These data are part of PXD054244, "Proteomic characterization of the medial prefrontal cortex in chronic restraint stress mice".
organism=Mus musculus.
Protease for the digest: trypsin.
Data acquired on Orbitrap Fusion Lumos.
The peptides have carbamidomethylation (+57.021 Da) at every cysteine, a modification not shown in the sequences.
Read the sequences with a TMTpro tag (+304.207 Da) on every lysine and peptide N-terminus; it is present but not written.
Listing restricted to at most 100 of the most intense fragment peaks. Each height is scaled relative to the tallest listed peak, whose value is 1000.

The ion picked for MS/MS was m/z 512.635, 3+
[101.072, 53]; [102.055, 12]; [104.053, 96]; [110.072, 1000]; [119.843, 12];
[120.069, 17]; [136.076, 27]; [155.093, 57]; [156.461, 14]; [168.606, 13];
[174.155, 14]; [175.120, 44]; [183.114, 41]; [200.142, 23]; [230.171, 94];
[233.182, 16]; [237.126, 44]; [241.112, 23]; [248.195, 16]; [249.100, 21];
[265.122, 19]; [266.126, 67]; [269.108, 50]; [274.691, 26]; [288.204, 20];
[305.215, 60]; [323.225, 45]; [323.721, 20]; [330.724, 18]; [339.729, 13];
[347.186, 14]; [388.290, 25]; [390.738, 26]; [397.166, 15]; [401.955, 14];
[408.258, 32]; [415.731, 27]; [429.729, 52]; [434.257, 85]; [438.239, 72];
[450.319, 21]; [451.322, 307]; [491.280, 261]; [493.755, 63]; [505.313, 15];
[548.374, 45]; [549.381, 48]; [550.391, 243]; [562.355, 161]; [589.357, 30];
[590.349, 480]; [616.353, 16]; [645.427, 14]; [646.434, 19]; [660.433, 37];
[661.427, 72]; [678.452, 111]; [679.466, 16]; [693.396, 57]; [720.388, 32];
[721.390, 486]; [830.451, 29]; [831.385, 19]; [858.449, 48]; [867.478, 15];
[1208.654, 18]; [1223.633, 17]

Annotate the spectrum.
y1 +K = 451.322, y2 +V = 550.391, y3 +Q = 678.452, y3²⁺ = 339.729, y4²⁺ +H = 408.258, b1 +E = 434.257, b2 +G = 491.280, b3 +V = 590.349, b4 +M = 721.390, b5 +H = 858.449, b5²⁺ = 429.729, b6²⁺ +Q = 493.755, y3-NH3 = 661.427, a3 = 562.355, a4 = 693.396, a5 = 830.451, internal MH-CO = 241.112, internal HQ = 266.126, internal MH = 269.108, internal MHQ = 397.166, Q immonium = 101.072, E immonium = 102.055, M immonium = 104.053, H immonium = 110.072, whole tag = 305.215

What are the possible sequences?
EGVMHQVK 99%

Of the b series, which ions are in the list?
b1, b2, b3, b4, b5 and b6.